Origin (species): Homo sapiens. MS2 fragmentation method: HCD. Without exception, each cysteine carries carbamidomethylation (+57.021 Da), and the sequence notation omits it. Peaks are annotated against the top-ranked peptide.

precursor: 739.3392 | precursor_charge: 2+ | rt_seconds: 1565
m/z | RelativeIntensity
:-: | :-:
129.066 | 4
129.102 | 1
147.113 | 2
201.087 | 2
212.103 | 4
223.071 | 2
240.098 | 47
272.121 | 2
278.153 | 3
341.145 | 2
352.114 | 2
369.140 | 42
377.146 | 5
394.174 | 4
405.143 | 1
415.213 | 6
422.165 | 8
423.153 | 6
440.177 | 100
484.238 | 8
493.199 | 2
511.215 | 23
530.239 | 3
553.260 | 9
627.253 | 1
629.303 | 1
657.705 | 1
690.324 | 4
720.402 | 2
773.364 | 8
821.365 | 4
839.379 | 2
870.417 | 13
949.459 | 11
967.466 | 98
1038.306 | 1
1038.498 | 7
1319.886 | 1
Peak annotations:
- y1, 147.113
- y2, 278.153
- y3, 415.213
- y4, 530.239
- y5, 629.303
- y7, 773.364
- y8, 870.417
- y9, 967.466
- y9++, 484.238
- y10, 1038.498
- b2, 240.098
- b3, 369.140
- b4, 440.177
- b5, 511.215
- y1-H2O, 129.102
- y9-H2O, 949.459
- b2-NH3, 223.071
- b3-NH3, 352.114
- b4-H2O, 422.165
- b4-NH3, 423.153
- b5-H2O, 493.199
- a2, 212.103
- a3, 341.145
- internal-EA, 201.087
- internal-PPGSVD, 553.260
Suggested sequence: [Gln->pyro-Glu]-QQEAAPPGSVDHMK (0.99)
PTMs: cyclisation to pyroglutamate on the N-terminus; Error: -1.9 ppm; Bond coverage: 11 of 13; From protein: Cingulin (CGN, Q9P2M7); Measured neutral mass: 1476.664 Da